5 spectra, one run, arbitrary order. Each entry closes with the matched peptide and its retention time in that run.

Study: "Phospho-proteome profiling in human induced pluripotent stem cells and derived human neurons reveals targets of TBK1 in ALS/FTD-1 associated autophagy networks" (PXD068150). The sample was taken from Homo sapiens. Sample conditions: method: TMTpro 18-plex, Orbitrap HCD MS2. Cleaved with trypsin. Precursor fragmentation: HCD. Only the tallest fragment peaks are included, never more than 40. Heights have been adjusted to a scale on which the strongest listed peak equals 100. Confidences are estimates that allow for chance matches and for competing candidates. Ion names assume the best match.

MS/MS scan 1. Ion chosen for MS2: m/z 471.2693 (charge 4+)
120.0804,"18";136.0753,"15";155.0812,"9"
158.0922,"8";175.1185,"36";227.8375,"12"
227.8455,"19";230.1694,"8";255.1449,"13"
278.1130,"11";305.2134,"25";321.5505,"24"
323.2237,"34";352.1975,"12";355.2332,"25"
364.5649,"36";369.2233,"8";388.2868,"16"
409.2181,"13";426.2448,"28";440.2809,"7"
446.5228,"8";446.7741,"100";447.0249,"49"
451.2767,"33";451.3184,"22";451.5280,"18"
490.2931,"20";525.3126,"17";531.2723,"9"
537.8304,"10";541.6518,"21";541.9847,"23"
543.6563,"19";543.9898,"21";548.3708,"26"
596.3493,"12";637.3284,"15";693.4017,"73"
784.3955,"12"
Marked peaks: 158.0922 y1-17, 175.1185 y1, 255.1449 y2-17, 305.2134 whole tag, 352.1975 y3-17, 369.2233 y3, 409.2181 y4-17, 426.2448 y4, 446.7741 prec-98^4, 447.0249 prec-98^4 isotope, 525.3126 y5, 596.3493 y6, 693.4017 y7
Leading candidate: (tmtpro)-RK(tmtpro)S(ph)EPAVGPPR
Certainty: secure, 99%
RT (min): 90.8

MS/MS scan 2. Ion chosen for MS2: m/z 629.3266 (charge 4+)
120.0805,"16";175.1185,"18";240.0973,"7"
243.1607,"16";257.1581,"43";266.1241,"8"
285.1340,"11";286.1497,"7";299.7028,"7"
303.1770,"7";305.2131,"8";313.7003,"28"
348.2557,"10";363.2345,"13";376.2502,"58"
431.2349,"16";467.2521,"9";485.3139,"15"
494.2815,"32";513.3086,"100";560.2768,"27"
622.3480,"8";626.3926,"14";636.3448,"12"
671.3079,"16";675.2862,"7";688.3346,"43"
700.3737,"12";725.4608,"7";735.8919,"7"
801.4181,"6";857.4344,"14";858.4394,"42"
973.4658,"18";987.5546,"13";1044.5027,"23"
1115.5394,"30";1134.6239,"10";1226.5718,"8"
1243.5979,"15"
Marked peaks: 120.0805 imm. F, 175.1185 y1, 257.1581 b2^2, 266.1241 internal HQ, 285.1340 internal FH, 286.1497 y2-17, 303.1770 y2, 305.2131 whole tag, 313.7003 b3^2, 348.2557 a1, 363.2345 b4^2, 376.2502 b1, 431.2349 y3, 467.2521 b9^3, 485.3139 a2, 494.2815 b6^2, 513.3086 b2, 560.2768 y4, 626.3926 b3, 636.3448 b8^2, 671.3079 y5-17, 688.3346 y5, 700.3737 b9^2, 725.4608 b4, 735.8919 b10^2, 801.4181 y6, 857.4344 b13^2, 858.4394 y7, 973.4658 y8, 987.5546 b6, 1044.5027 y9, 1115.5394 y10, 1134.6239 b7, 1226.5718 y11-17, 1243.5979 y11
Leading candidate: (tmtpro)-AHIVFDFHQAADGIQEQQR
Certainty: secure, 99%
RT (min): 138.1

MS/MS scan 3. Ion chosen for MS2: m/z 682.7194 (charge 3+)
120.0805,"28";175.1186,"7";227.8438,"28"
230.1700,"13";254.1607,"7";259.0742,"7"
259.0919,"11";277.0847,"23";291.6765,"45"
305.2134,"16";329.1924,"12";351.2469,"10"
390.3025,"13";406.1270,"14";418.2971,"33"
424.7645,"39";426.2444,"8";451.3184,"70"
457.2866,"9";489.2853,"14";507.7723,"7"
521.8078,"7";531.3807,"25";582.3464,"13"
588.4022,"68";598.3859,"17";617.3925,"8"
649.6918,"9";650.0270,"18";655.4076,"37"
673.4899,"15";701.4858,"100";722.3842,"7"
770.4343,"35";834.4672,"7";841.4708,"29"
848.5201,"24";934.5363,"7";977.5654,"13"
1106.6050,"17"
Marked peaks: 120.0805 imm. F, 259.0742 internal M(ox)E-18, 259.0919 internal EE, 277.0847 internal M(ox)E, 305.2134 whole tag, 390.3025 a1, 406.1270 internal M(ox)EE, 418.2971 b1, 451.3184 y1, 531.3807 b2, 588.4022 b3, 598.3859 y2, 655.4076 y3, 673.4899 a4, 701.4858 b4, 770.4343 y4, 841.4708 y5, 848.5201 b5, 977.5654 b6, 1106.6050 b7
Leading candidate: (tmtpro)-IIGIM(ox)EEVADGFK(tmtpro)
Certainty: secure, 99%
RT (min): 188.6

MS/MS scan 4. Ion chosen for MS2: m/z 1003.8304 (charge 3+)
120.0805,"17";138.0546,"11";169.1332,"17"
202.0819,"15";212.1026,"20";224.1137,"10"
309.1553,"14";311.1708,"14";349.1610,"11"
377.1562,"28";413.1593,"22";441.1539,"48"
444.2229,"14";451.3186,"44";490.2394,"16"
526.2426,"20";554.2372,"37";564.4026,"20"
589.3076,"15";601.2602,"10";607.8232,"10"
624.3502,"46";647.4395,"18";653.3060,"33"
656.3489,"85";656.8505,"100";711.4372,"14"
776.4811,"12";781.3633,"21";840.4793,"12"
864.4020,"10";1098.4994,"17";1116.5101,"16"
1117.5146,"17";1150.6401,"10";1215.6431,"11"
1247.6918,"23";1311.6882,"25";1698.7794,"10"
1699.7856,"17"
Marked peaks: 120.0805 imm. F, 202.0819 internal NS, 212.1026 internal PN, 309.1553 internal PPN, 311.1708 internal PVN, 377.1562 b3-64, 413.1593 a3, 441.1539 b3, 451.3186 y1, 490.2394 b4-64, 526.2426 a4, 554.2372 b4, 564.4026 y2, 589.3076 b5-64, 601.2602 internal PPNYE, 607.8232 y7^2, 624.3502 y8-64^2, 647.4395 y3-64, 653.3060 b5, 656.3489 y8^2, 656.8505 y8^2 isotope, 711.4372 y3, 776.4811 y4-64, 781.3633 b6, 840.4793 y4, 864.4020 b7-18, 1098.4994 b9-18, 1116.5101 b9, 1117.5146 b9 isotope, 1150.6401 y7-64, 1247.6918 y8-64, 1311.6882 y8, 1698.7794 b15, 1699.7856 b15 isotope
Leading candidate: (ac)-M(ox)NHIVQTFSPVNSGQPPNYEM(ox)LK(tmtpro)
Certainty: secure, 99%
RT (min): 161.7

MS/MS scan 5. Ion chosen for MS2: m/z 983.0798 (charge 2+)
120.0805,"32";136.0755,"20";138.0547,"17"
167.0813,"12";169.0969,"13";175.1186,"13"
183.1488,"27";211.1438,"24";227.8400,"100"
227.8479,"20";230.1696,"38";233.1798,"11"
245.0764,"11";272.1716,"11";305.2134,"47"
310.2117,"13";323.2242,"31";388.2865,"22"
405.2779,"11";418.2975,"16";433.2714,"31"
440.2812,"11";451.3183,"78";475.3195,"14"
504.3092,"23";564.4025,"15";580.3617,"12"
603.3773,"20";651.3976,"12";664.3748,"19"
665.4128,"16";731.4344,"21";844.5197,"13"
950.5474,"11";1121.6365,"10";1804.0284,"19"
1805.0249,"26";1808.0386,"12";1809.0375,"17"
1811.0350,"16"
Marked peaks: 305.2134 whole tag, 405.2779 a1, 433.2714 b1, 451.3183 y1, 504.3092 b2, 580.3617 y2, 603.3773 b3, 651.3976 y3, 731.4344 b4, 844.5197 b5, 1121.6365 y7
Leading candidate: (tmtpro)-QAVQILDELAEK(tmtpro)
Certainty: secure, 99%
RT (min): 194.9